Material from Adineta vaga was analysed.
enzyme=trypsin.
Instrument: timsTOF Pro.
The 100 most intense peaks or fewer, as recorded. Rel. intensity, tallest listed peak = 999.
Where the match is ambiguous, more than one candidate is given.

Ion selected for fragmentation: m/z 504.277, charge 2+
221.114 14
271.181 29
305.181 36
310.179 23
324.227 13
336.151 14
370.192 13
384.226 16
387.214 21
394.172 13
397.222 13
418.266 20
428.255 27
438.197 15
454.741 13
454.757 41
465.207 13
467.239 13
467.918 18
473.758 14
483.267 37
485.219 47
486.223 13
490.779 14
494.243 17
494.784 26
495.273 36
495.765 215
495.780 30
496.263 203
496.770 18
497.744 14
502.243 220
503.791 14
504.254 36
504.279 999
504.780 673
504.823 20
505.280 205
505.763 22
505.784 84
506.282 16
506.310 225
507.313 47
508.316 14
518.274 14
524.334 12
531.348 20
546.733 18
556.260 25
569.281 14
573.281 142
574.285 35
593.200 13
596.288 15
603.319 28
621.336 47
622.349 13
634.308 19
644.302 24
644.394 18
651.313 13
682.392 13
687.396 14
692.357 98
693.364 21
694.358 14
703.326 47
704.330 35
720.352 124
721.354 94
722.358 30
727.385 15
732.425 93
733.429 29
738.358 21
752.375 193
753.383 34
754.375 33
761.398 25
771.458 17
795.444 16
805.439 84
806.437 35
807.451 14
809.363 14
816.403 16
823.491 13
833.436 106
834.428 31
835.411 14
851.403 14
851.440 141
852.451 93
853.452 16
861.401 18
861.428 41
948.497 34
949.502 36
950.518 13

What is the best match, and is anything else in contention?
RVMDAFLR
Match probability: 0.99

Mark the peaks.
271.18 is y2-NH3, 370.19 is b3-NH3, 387.21 is b3, 485.22 is b4-NH3, 486.22 is b4-NH3 M+1, 495.27 is precursor-H2O(2+), 495.77 is precursor-NH3(2+), 496.26 is precursor-NH3(2+) M+1, 502.24 is b4, 504.28 is precursor(2+), 504.78 is precursor(2+) M+1, 505.28 is precursor(2+) M+2, 505.78 is precursor(2+) M+3, 506.31 is y4, 507.31 is y4 M+1, 508.32 is y4 M+2, 556.26 is b5-NH3, 573.28 is b5, 574.29 is b5 M+1, 603.32 is y5-H2O, 621.34 is y5, 692.36 is a6, 693.36 is a6 M+1, 703.33 is b6-NH3, 704.33 is b6-NH3 M+1, 720.35 is b6, 721.35 is b6 M+1, 722.36 is b6 M+2, 752.38 is y6, 753.38 is y6 M+1, 805.44 is a7, 806.44 is a7 M+1, 816.40 is b7-NH3, 833.44 is b7, 834.43 is y7-NH3, 851.44 is y7, 852.45 is y7 M+1, 853.45 is y7 M+2

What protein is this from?
B3/B4 tRNA-binding domain-containing protein (XAT740_LOCUS2404, A0A813RU62, Adineta ricciae), residues 466 to 473; it is shared, with other genes numbering 3.